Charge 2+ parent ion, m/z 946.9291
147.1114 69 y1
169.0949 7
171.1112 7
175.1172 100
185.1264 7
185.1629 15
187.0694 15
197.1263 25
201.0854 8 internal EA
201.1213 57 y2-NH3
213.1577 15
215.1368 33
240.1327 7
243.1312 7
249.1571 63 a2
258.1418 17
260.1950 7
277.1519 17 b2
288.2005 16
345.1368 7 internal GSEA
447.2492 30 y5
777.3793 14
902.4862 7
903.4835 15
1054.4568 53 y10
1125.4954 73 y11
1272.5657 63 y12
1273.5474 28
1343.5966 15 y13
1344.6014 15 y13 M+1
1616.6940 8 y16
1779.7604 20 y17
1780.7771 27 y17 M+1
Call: LYGSEAFATDFQ[Deamidated]DSAAAK (favoured)
Observed mass: 1891.844 Da

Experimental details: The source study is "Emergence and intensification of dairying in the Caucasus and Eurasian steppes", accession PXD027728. Biological source: Homo sapiens. Recorded for this sample: material: dental calculus. Cleavage enzyme: trypsin. Analysis was carried out on Q Exactive.